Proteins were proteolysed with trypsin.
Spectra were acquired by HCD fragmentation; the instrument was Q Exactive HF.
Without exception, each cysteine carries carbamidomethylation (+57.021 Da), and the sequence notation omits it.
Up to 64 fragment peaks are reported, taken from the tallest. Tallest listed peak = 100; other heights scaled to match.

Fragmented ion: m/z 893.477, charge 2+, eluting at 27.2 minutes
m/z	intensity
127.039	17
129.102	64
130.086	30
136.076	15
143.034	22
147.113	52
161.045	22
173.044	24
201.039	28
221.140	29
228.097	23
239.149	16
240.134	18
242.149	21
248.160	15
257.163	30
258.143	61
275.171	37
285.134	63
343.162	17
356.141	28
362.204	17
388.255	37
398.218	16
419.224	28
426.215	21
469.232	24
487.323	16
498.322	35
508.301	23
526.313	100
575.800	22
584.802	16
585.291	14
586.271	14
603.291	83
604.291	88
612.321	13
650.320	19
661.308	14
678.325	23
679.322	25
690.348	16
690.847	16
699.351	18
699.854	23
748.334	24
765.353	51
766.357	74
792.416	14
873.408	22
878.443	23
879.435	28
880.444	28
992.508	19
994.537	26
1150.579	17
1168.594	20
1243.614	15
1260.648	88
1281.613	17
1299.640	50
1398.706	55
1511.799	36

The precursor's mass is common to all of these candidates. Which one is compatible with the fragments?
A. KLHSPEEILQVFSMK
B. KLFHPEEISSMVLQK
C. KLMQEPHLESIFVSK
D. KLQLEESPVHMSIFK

Candidate B: KLFHPEEISSMVLQK. How many b and y ions does each candidate match? 2 for A, 15 for B, 1 for C and 2 for D.

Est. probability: 90%
Peak labels: 526.313 -> b4 | 1260.648 -> y11 | 129.102 -> y1-H2O | 285.134 -> internal-FH | 258.143 -> y2-NH3 | 1398.706 -> b12 | 147.113 -> y1 | 1299.640 -> b11 | 388.255 -> y3 | 275.171 -> y2 | 1511.799 -> b13 | 130.086 -> y1-NH3 | 994.537 -> b8 | 699.854 -> b12++ | 508.301 -> b4-H2O | 575.800 -> b10-H2O++ | 242.149 -> internal-LQ | 1168.594 -> b10 | 650.320 -> b11++ | 699.351 -> y12++ | 1281.613 -> b11-H2O | 1150.579 -> b10-H2O | 690.847 -> b12-H2O++ | 398.218 -> internal-LFH | 690.348 -> y12-H2O++ | 584.802 -> b10++ | 487.323 -> y4 | 1243.614 -> y11-NH3